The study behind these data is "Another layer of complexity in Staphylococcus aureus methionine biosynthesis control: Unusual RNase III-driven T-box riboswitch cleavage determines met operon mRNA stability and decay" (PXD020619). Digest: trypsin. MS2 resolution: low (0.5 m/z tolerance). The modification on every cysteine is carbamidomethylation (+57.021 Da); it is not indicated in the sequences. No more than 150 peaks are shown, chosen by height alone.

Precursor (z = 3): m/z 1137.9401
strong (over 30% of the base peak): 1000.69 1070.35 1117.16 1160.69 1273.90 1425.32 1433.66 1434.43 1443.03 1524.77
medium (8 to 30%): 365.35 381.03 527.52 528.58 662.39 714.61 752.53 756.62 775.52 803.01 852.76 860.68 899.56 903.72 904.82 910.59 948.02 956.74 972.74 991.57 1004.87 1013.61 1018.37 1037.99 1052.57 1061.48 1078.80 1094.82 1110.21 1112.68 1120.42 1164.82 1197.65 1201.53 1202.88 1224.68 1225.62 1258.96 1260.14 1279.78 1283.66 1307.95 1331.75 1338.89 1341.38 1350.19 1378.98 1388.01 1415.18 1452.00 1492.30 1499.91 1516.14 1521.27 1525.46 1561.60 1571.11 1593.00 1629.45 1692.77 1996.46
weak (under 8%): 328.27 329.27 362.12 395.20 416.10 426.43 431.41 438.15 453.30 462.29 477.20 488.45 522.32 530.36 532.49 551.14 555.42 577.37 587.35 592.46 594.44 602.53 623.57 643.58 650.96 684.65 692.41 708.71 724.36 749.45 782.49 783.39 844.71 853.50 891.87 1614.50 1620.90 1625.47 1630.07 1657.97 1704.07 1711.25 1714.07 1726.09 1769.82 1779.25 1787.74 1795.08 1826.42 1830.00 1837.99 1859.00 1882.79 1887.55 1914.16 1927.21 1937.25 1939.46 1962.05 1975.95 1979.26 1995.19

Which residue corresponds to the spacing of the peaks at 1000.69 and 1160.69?
The match is cysteine (C) with carbamidomethylation: gap 160.00, residue mass 160.03.

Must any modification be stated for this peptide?
Yes, as follows: a heavy SILAC label on K4 and a heavy SILAC label on K31.

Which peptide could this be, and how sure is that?
DYDK[+8.0142]LINGALNILSSEGTLLLCTNASVYPLK[+8.0142] (near certain, 99%)

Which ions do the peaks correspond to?
365.35: y(3), 528.58: y(4), 530.36: b(4), 643.58: b(5), 714.61: y(6), 756.62: b(6), 853.50: b(7)-NH3, 899.56: y(8), 910.59: b(8)-NH3, 1000.69: y(9), 1004.87: b(19)-H2O²⁺, 1013.61: b(19)²⁺, 1037.99: y(19)²⁺, 1061.48: b(20)-H2O²⁺, 1070.35: b(20)²⁺, 1160.69: y(10), 1273.90: y(11), 1338.89: b(12), 1350.19: b(25)²⁺, 1443.03: b(27)²⁺, 1452.00: b(13), 1499.91: y(13), 1524.77: b(28)²⁺, 1629.45: b(30)²⁺, 1657.97: y(15), 1795.08: b(17)-NH3

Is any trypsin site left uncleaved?
No, none.

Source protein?
Uncharacterized protein (NWMN_0947, A0A0H3K7Y9), residues 310 to 340.

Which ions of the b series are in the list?
b4, b5, b6, b12, b13, b19, b20, b25, b27, b28 and b30.